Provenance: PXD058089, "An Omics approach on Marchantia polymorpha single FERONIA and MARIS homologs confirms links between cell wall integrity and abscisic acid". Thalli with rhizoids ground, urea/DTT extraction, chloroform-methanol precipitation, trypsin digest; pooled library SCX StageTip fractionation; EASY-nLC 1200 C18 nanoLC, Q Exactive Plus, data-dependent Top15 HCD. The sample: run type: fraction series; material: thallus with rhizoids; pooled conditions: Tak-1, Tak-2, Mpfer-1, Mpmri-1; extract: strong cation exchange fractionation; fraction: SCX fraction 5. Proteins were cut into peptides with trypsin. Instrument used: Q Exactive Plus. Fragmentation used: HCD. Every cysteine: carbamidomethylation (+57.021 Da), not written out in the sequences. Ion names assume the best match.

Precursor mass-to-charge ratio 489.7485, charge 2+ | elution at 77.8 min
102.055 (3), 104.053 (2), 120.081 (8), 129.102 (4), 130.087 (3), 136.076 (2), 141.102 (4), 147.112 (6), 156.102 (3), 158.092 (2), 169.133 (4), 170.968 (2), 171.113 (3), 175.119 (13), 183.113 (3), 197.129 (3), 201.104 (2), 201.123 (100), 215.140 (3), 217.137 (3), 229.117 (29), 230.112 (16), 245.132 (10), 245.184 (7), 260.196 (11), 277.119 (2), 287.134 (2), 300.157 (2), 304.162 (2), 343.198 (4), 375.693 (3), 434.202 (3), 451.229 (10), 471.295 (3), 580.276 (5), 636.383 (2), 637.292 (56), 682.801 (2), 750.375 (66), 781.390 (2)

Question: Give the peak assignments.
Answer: 102.055 -> Imm-E, 120.081 -> Imm-F, 158.092 -> y1-NH3, 171.113 -> LG internal, 175.119 -> y1, 201.123 -> a2, 229.117 -> b2, 277.119 -> EF internal, 287.134 -> y2-NH3, 300.157 -> LGE internal, 304.162 -> y2, 375.693 -> y6^2+, 434.202 -> y3-NH3, 451.229 -> y3, 580.276 -> y4, 637.292 -> y5, 750.375 -> y6

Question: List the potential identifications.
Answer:
* DILGEFER [0.99]

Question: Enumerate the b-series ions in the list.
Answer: b2.

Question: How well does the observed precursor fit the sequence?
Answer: m/z (calc) = 489.7482; error = +0.6 ppm.

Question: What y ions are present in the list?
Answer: y1, y2, y3, y4, y5 and y6.